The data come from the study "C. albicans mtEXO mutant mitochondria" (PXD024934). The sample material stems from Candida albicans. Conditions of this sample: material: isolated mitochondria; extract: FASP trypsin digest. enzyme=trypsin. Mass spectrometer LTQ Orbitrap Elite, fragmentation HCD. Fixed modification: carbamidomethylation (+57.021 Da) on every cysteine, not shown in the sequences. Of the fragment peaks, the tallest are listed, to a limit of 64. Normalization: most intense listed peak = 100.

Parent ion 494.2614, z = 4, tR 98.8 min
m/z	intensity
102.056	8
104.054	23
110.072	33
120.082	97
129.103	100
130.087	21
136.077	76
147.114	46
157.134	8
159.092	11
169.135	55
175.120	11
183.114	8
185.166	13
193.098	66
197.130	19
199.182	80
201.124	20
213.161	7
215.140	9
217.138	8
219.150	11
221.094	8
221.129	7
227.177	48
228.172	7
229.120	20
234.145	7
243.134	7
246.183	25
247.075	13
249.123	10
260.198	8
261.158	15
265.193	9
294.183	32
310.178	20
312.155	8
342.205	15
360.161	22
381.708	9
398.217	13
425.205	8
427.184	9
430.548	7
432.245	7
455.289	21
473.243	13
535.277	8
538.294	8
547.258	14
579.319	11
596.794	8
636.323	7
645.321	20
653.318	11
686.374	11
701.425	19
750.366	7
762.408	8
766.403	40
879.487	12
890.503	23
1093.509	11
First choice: LLIDMVPVDDLNTHHNK
Probability: 99%
Elemental formula: C86H140N24O27S | Calculated mass: 1973.0040 Da | Source protein: Swi1p (SWI1, Q59UR3) | Protein positions: 845-861 | Measured neutral mass: 1973.016 Da | Residues the ladder does not order: I3-D4, M5-V6, D9-L11
What each peak is: {"129.103": "y1-H2O", "199.182": "a2", "227.177": "b2", "147.114": "y1", "110.072": "imm H", "104.054": "imm M", "360.161": "int(IDM)", "130.087": "y1-NH3", "455.289": "b4", "645.321": "y11²⁺", "261.158": "y2", "342.205": "int(LID)", "547.258": "y9²⁺", "398.217": "y3", "473.243": "int(LIDM)", "1093.509": "y9", "427.184": "int(PVDD)", "596.794": "y10²⁺", "312.155": "int(PVD)", "535.277": "y4", "636.323": "y5", "750.366": "y6", "430.548": "y11³⁺"}